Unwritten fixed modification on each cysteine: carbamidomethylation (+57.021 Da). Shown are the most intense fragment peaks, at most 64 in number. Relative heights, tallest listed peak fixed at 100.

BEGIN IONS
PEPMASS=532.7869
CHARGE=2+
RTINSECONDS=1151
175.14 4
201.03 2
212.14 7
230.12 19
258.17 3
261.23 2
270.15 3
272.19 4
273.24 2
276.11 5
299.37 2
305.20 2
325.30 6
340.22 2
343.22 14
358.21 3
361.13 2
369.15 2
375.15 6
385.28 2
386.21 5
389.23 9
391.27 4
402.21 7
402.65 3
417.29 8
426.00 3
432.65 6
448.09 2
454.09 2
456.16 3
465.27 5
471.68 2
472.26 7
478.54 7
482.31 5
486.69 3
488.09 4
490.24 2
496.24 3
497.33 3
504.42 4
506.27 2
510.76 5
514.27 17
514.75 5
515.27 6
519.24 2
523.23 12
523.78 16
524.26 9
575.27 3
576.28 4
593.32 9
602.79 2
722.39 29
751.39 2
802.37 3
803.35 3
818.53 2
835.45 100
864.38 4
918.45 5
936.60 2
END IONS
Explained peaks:
465.27 → y4
593.32 → y5 +Q
722.39 → y6 +E
835.45 → y7 +L
482.31 → y8++ +K
230.12 → b2 +TK
343.22 → b3 +L
472.26 → b4 +E
918.45 → b8
575.27 → y5-H2O
576.28 → y5-NH3
212.14 → b2-H2O
325.30 → b3-H2O
523.78 → precursor-H2O++
Top hit: TKLEQNGFK
Posterior probability: 99%
Error: -6.5 ppm; Bond coverage: 6 of 8; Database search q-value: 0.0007; Protein: ABC transporter domain-containing protein (AB1Y20_005877, A0AB34J0P1); Location: 835-843; Protein's organism: Prymnesium parvum; Precursor neutral mass: 1063.559 Da; Stretches of unproven order: N6-F8

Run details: The sample originates from Prymnesium parvum. Sample details: strain: 12B1; material: lyophilized cell pellet; extract: tryptic peptides (urea/SDS lysate). Digestion of the proteins employed trypsin. Tandem mass spectra were obtained on Orbitrap Fusion by means of CID fragmentation. Fragments were measured at unit resolution, so match them within 0.5 m/z.